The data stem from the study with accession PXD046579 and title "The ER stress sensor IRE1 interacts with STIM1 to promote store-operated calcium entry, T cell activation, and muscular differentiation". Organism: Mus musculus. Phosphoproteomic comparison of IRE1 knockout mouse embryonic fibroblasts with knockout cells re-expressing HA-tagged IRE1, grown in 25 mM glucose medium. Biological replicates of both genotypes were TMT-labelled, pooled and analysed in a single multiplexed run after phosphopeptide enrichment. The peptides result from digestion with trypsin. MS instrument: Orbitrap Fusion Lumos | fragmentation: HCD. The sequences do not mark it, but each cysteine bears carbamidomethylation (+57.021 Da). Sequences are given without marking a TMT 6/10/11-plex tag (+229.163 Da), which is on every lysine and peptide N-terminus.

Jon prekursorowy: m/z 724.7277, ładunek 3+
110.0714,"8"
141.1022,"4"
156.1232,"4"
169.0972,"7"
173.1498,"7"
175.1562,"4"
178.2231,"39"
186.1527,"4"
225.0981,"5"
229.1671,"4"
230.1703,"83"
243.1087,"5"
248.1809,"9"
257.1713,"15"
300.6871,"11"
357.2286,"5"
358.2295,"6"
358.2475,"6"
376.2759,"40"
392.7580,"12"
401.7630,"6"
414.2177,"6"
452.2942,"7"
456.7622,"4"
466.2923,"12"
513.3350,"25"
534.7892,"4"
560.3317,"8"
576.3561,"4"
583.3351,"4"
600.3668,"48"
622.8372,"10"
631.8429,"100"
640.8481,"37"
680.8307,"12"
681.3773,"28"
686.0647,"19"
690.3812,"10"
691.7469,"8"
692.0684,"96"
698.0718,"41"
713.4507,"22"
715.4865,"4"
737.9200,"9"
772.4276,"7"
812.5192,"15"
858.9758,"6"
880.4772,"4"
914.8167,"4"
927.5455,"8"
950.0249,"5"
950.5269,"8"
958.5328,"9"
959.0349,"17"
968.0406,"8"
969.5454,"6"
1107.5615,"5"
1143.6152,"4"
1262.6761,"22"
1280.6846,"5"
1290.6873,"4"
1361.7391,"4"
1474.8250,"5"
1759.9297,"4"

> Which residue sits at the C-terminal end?
Lysine (K)

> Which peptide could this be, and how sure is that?
- QKS(ph)FSEDVISHK - near certain

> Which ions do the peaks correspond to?
imm. H 110.0714
internal SH 225.0981
tag ion 230.1703
y2++ 257.1713
y3++ 300.6871
y4++ 357.2286
b1 358.2295
b2++ 358.2475
y1 376.2759
b3-H3PO4++ 392.7580
b4-H3PO4++ 466.2923
y2 513.3350
y3-NH3 583.3351
y3 600.3668
b7-H3PO4++ 631.8429
b7++ 680.8307
b8-H3PO4++ 681.3773
parent-H3PO4+++ 692.0684
y4 713.4507
b2 715.4865
b9-H3PO4++ 737.9200
y5 812.5192
y6 927.5455
y8 1143.6152
b7-H3PO4 1262.6761
y9 1290.6873
b8-H3PO4 1361.7391
b9-H3PO4 1474.8250

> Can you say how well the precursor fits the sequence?
The expected m/z is 724.7271, making the error +0.8 ppm.

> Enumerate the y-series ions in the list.
y1, y2, y3, y4, y5, y6, y8 and y9.

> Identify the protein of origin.
Dystonin (Dst, Q91ZU6), residues 3892 to 3903.